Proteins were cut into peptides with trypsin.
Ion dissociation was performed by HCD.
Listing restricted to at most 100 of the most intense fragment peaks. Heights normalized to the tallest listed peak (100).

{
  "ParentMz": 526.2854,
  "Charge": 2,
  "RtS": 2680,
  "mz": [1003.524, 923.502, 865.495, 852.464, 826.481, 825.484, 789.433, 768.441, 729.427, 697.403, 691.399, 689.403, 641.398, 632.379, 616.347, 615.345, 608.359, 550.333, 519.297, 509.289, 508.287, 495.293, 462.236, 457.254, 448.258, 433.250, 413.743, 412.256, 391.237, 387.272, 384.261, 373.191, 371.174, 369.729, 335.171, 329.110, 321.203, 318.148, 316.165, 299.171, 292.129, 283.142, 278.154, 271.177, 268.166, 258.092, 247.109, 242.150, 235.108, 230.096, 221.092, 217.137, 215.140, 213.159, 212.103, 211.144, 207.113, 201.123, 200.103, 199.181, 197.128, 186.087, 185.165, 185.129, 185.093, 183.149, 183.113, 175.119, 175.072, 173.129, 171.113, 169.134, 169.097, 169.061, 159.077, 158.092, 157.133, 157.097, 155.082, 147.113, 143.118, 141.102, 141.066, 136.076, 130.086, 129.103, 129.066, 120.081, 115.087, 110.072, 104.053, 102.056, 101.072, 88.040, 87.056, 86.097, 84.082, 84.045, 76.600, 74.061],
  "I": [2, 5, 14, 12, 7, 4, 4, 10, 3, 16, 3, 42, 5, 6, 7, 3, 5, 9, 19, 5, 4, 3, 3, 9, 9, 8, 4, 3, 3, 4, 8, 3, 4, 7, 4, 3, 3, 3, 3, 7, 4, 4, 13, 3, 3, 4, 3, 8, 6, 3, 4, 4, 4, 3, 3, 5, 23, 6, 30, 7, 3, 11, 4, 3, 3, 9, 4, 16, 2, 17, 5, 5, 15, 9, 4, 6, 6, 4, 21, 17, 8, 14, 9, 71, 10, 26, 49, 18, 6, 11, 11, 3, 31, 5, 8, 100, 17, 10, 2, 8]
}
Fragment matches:
147.113 y_1 +K
278.154 y_2 +M
391.237 y_3 +L
448.258 y_4 +G
519.297 y_5 +A
632.379 y_6 +I
689.403 y_7 +G
852.464 y_8 +Y
923.502 y_9 +A
129.066 b_2 +GA
200.103 b_3 +A
129.103 y_1-H2O
130.086 y_1-NH3
101.072 a_2
143.118 int(GI-CO)
157.133 int(IA-CO)
171.113 int(GI)
185.129 int(IA)
207.113 int(AY-CO)
221.092 int(YG)
235.108 int(AY)
242.150 int(GIA)
292.129 int(AYG)
299.171 int(GIAG)
373.191 int(AGLM)
84.082 immonium K-NH3
86.097 immonium L/I
104.053 immonium M
136.076 immonium Y
Suggested sequence: GAAYGIAGLMK
Match probability: 0.99
Error: +2.9 ppm | Explained intensity: 55% | Observed mass: 1050.556 Da